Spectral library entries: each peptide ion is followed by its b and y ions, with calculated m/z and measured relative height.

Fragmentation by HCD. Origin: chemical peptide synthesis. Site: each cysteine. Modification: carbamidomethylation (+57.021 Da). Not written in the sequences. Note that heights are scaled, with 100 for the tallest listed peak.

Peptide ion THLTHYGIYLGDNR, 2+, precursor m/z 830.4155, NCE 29
175.119   9% y1 | 239.114   100% b2 |
289.162   79% y2 | 352.198   82% b3 |
404.189   1% y3 | 453.246   25% b4 |
461.210   10% y4 | 574.294   9% y5 |
590.305   15% b5 | 604.296   14% y10^2+ |
654.820   8% y11^2+ | 711.362   29% y12^2+ |
737.358   26% y6 | 753.368   23% b6 |
779.892   25% y13^2+ | 810.389   6% b7 |
850.442   8% y7 | 907.463   68% y8 |
923.473   12% b8 | 1070.526   68% y9 |
1086.537   7% b9 | 1199.621   4% b10 |
1207.585   56% y10 | 1308.633   68% y11 |
1371.669   20% b12 | 1421.717   33% y12

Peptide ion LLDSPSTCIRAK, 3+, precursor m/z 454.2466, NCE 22
147.113   1% y1 | 218.150   1% y2 |
227.175   11% b2 | 324.187   1% y5^2+ |
342.202   1% b3 | 374.251   1% y3 |
374.710   1% y6^2+ | 418.226   1% y7^2+ |
429.234   1% b4 | 466.753   15% y8^2+ |
487.335   1% y4 | 510.269   14% y9^2+ |
526.287   1% b5 | 567.782   100% y10^2+ |
607.814   1% b11^2+ | 613.319   1% b6 |
624.324   24% y11^2+ | 647.366   1% y5 |
748.413   1% y6 | 835.445   1% y7 |
932.498   1% y8 | 1019.530   1% y9

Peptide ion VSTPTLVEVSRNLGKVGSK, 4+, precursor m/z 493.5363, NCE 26
147.113   2% y1 | 187.108   10% b2 |
291.166   1% y3 | 385.208   1% b4 |
390.235   1% y4 | 425.246   3% y12^3+ |
458.268   4% y13^3+ | 495.963   1% y14^3+ |
523.309   5% y10^2+ | 529.646   4% y15^3+ |
561.997   100% y16^3+ | 572.844   9% y11^2+ |
595.679   43% y17^3+ | 599.340   3% b6 |
624.690   6% y18^3+ | 637.365   21% y12^2+ |
686.899   14% y13^2+ | 743.441   7% y14^2+ |
793.965   6% y15^2+ | 842.491   12% y16^2+

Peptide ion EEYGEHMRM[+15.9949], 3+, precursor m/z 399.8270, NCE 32
166.053   20% y1 | 259.092   4% b2 |
295.631   83% y4^2+ | 322.154   21% y2 |
360.152   8% y5^2+ | 388.663   100% y6^2+ |
453.195   64% y3 | 470.194   30% y7^2+ |
534.716   3% y8^2+ | 590.254   44% y4 |
719.296   6% y5 | 776.318   19% y6

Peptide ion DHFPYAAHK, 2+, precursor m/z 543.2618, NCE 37
147.113   4% y1 | 253.093   100% b2 |
284.172   18% y2 | 343.685   1% y6^2+ |
355.209   7% y3 | 400.162   29% b3 |
426.246   6% y4 | 470.209   1% b8^2+ |
485.748   1% y8^2+ | 589.309   3% y5 |
686.362   26% y6 | 731.315   2% b6 |
802.352   2% b7 | 833.430   8% y7

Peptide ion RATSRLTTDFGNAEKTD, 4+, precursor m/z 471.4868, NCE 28
134.045   4% y1 | 235.092   1% y2 |
282.137   3% y5^2+ | 286.667   1% b5^2+ |
339.159   2% y6^2+ | 363.187   9% y3 |
367.669   1% y7^2+ | 393.733   3% b7^2+ |
402.879   1% b11^3+ | 440.893   1% b12^3+ |
441.204   1% y8^2+ | 444.257   4% b8^2+ |
464.572   1% b13^3+ | 492.230   9% y4 |
501.770   100% b9^2+ | 563.267   10% y5 |
575.304   18% b10^2+ | 583.967   1% b16^3+ |
603.815   33% b11^2+ | 660.836   16% b12^2+ |
677.310   4% y6 | 696.355   1% b13^2+ |
734.332   2% y7 | 760.876   1% b14^2+